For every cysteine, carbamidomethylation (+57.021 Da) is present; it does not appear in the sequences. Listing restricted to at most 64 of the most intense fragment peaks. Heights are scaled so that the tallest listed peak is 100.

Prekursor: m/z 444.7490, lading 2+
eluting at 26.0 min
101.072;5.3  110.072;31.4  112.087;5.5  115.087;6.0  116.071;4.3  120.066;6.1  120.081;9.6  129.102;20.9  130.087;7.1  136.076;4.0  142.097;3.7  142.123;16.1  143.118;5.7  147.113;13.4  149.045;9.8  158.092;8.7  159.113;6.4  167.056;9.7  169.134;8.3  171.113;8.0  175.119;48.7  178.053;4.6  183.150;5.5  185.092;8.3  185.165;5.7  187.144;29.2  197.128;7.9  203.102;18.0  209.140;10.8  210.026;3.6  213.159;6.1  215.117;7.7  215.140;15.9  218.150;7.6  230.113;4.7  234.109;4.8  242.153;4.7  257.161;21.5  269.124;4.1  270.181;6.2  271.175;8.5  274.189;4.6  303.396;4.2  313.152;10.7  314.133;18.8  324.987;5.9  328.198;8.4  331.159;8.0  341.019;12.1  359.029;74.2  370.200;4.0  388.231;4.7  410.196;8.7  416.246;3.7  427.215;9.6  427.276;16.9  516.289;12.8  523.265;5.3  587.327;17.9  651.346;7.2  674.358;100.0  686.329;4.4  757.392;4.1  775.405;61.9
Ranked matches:
#1 ITSAQNVR (confident, 99%)
Theoretical neutral mass: 887.4825 Da
Mass error: +1.1 ppm
Share of listed intensity explained: 42%
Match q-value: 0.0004
Observed mass: 887.483 Da
Residues the ladder does not order: none
Fragment annotation: 674.358 = y6 | 775.405 = y7 | 175.119 = y1 | 187.144 = a2 | 257.161 = y2-NH3 | 587.327 = y5 | 215.140 = b2 | 516.289 = y4 | 158.092 = y1-NH3 | 197.128 = b2-H2O | 112.087 = Imm-R-NH3 | 101.072 = Imm-Q | 388.231 = y3 | 274.189 = y2 | 757.392 = y7-H2O

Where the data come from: Peptides were generated by digestion with trypsin. Acquisition: HCD on Q Exactive.